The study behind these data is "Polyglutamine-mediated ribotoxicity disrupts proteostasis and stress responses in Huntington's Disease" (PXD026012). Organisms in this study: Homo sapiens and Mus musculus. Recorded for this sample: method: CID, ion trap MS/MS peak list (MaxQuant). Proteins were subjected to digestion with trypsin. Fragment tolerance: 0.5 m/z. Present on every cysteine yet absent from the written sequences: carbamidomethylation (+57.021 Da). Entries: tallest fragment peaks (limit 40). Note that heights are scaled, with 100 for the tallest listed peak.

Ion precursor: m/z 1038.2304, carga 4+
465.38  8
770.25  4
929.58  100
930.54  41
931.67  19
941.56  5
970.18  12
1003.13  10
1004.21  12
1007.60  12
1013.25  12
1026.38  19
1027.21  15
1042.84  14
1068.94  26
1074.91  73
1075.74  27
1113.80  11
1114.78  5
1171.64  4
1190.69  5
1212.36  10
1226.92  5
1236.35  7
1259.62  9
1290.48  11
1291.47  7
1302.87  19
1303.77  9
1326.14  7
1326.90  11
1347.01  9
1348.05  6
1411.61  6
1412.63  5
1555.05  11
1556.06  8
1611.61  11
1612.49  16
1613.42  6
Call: TEAGAETRS[+79.9663]PGKAEAESDALPDDTVIESEALPSDIAAEAR
Reliability: about even
Could also be: TEAGAETRSPGKAEAES[+79.9663]DALPDDTVIESEALPSDIAAEAR (less likely); T[+79.9663]EAGAETRSPGKAEAESDALPDDTVIESEALPSDIAAEAR (less likely); TEAGAET[+79.9663]RSPGKAEAESDALPDDTVIESEALPSDIAAEAR (less likely)
Measured neutral mass: 4148.892 Da
Peaks accounted for, assuming the first: 929.58 y9, 465.38 y9(2+), 1042.84 y10, 1113.80 y11, 970.18 b19(2+), 1290.48 b25(2+), 1347.01 b26(2+), 1411.61 b27(2+), 941.56 b27(3+), 1555.05 b30(2+), 1611.61 b31(2+), 1212.36 b35(3+), 1259.62 b37(3+), 1326.14 b39(3+), 1226.92 b37-H3PO4(3+), 1026.38 b21-H3PO4(2+) or b20(2+), 1074.91 b31(3+) or b21(2+), 930.54 y9 M+1, 1114.78 y11 M+1